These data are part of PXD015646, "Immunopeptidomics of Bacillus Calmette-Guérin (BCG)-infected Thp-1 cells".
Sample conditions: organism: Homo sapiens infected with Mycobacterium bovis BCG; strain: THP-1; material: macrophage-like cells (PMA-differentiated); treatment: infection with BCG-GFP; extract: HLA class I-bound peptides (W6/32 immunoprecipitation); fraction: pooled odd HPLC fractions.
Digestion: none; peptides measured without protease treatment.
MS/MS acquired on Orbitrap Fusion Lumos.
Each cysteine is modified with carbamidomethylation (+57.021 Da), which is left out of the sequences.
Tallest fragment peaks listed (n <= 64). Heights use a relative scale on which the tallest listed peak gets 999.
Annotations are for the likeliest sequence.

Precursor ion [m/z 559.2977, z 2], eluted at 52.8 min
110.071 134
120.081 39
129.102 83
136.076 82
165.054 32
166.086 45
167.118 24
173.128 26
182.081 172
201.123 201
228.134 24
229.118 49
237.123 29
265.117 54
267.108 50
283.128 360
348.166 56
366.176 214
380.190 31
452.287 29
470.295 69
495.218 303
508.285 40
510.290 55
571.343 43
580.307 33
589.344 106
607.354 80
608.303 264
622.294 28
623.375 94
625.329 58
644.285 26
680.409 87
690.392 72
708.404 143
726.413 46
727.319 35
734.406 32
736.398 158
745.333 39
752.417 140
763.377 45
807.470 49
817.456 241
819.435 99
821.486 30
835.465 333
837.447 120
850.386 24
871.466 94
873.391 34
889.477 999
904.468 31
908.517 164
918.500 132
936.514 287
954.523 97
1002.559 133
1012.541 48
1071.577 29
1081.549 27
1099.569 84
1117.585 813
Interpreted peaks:
- y1, 182.081
- y2, 283.128
- y4, 510.290
- y5, 623.375
- y6, 752.417
- y7, 889.477
- y8, 1002.559
- b2, 229.118
- b3, 366.176
- b4, 495.218
- b5, 608.303
- b6, 736.398
- b7, 835.465
- b8, 936.514
- y2-18, 265.117
- y6-18, 734.406
- y7-18, 871.466
- b3-18, 348.166
- b7-18, 817.456
- b8-18, 918.500
- a2, 201.123
- a5, 580.307
- a6, 708.404
- a7, 807.470
- a8, 908.517
- precursor, 1117.585
- int. HE, 267.108
- int. LHE, 380.190
- int. ELKV, 470.295
- int. HELK, 508.285
- imm H, 110.071
- imm Y, 136.076
Peptide matches:
1) DLHELKVTY | 0.99
Mods: none
Molecular formula: C51H80N12O16
Bond coverage: 8 of 8
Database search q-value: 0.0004
Source protein: SLIT and NTRK-like protein 5 (SLITRK5, O94991)
Residues: 778-786
Order taken from the database: none